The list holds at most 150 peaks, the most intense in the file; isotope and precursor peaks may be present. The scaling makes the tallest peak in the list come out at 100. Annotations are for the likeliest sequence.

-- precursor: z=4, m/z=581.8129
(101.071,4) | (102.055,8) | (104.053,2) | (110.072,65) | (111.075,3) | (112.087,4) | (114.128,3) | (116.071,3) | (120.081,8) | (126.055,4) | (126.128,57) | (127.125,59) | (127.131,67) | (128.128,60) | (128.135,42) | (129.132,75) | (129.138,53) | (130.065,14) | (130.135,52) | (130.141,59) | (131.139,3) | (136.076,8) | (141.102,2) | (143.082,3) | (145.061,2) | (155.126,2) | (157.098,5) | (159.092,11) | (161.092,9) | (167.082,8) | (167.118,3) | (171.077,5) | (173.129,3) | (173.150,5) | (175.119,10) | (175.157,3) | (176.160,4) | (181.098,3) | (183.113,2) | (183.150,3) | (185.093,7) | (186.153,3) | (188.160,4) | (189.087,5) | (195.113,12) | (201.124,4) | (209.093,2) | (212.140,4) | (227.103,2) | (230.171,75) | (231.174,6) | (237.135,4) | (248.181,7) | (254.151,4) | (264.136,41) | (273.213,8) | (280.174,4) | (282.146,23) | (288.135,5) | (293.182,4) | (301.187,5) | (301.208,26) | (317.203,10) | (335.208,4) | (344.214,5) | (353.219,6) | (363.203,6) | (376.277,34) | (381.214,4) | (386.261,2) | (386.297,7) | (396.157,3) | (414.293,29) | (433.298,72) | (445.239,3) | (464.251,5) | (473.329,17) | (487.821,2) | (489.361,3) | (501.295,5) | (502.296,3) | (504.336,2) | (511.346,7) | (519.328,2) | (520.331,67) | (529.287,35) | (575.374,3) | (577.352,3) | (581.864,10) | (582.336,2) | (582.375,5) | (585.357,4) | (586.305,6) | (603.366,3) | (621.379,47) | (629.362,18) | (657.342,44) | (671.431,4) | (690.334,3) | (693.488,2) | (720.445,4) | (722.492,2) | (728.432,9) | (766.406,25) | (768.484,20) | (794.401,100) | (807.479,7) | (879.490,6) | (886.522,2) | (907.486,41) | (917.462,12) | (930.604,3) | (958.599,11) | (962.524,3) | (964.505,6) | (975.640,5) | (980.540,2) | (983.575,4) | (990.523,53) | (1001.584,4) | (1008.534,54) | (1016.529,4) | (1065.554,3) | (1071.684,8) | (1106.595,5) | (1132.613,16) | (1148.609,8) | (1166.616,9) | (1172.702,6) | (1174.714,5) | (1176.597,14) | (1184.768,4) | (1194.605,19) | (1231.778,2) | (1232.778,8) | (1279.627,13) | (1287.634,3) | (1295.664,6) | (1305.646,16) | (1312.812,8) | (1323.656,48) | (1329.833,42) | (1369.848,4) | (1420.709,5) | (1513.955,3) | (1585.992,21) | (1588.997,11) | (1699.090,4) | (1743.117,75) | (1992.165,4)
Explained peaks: 376.277 y1, 433.298 y2, 520.331 y3, 621.379 y4, 720.445 y5, 807.479 y6, 1001.584 y8, 501.295 y8^2, 317.203 b1, 529.287 b3, 586.305 b4, 657.342 b5, 794.401 b6, 907.486 b7, 1008.534 b8, 1194.605 b9, 1323.656 b10, 1420.709 b11, 603.366 y4-H2O, 886.522 y7-H2O, 983.575 y8-H2O, 445.239 b7-H2O^2, 990.523 b8-H2O, 1176.597 b9-H2O, 1305.646 b10-H2O, 386.261 a2, 766.406 a6, 879.490 a7, 980.540 a8, 1166.616 a9, 1295.664 a10, 145.061 internal-SG, 157.098 internal-PS-CO, 161.092 internal-TS-CO, 167.082 internal-PS-H2O, 167.118 internal-PP-CO, 171.077 internal-TS-H2O, 173.129 internal-VT-CO, 183.113 internal-VT-H2O, 185.093 internal-PS, 189.087 internal-TS, 195.113 internal-PP, 201.124 internal-VT, 209.093 internal-EP-H2O, 227.103 internal-EP, 264.136 internal-PPS-H2O, 282.146 internal-PPS, 288.135 internal-TW, 381.214 internal-PPSV, 102.055 imm. E, 110.072 imm. H, 159.092 imm. W, 230.171 whole tag, 126.128 tag reporter, 127.125 tag reporter, 127.131 tag reporter, 128.128 tag reporter, 128.135 tag reporter, 129.132 tag reporter, 129.138 tag reporter, 130.135 tag reporter, 130.141 tag reporter, 131.139 tag reporter, 111.075 imm. H+i, 231.174 whole tag+i
Top candidate: [TMT6plex]-SPDGAHLTWEPPSVTSGK[TMT6plex]
Chance of being right: 0.99
Precursor error: +0.5 ppm
Explained intensity: 71%
Bond coverage: 16 of 17
From protein: Host cell factor 1 (HCFC1, P51610)
Position in protein: 1902-1919
Precursor neutral mass: 2323.222 Da
Residues whose order the peaks leave open: P2-D3

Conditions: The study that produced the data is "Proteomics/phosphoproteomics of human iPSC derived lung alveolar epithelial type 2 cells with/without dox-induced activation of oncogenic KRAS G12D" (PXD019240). The sample was obtained from Homo sapiens. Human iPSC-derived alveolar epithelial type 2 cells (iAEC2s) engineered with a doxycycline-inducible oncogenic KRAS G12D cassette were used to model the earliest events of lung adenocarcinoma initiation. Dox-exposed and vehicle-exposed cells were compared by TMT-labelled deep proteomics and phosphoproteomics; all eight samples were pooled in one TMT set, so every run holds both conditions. Sample details: strain: iPSC line with NKX2-1 GFP and SFTPC tdTomato reporters; material: iPSC-derived alveolar epithelial type 2 cells; genotype: doxycycline-inducible KRAS G12D in AAVS1; extract: whole proteome; tmt mix: doxycycline vs vehicle. Proteins were digested with trypsin. Run on Q Exactive HF-X. The software merged each recognised isotope cluster into one peak at charge 1.